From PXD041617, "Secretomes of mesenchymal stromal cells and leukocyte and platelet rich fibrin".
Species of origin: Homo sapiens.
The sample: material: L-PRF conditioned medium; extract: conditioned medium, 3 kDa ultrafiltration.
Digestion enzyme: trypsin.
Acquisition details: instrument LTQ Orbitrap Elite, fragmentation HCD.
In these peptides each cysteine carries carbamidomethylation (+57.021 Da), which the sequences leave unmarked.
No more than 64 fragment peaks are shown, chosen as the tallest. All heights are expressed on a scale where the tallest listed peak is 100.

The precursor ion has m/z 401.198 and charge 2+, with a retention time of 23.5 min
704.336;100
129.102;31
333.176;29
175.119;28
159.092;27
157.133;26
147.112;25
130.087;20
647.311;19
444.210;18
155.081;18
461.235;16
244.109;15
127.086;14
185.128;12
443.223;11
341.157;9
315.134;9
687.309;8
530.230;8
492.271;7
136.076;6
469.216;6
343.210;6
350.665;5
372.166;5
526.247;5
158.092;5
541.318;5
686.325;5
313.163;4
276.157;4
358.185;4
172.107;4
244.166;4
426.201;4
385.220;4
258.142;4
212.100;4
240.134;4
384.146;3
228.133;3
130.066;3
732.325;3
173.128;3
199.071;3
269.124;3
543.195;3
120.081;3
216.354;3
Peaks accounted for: 147.112 [y1], 276.157 [y2], 333.176 [y3], 461.235 [y4], 647.311 [y5], 704.336 [y6], 155.081 [b2], 341.157 [b3], 469.216 [b4], 526.247 [b5], 129.102 [y1-H2O], 130.087 [y1-NH3], 258.142 [y2-H2O], 443.223 [y4-H2O], 444.210 [y4-NH3], 686.325 [y6-H2O], 687.309 [y6-NH3], 127.086 [a2], 313.163 [a3], 244.109 [int(GW)], 372.166 [int(GWQ)], 159.092 [W immonium]
Call: PGWQGEK [0.99]
Elemental formula: C36H52N10O11 | Bond coverage: 6 of 6 | Source protein: Vitamin K-dependent protein S (PROS1, P07225) | Residues: 147-153 | Neutral mass: 800.381 Da | Order not shown by the fragments: none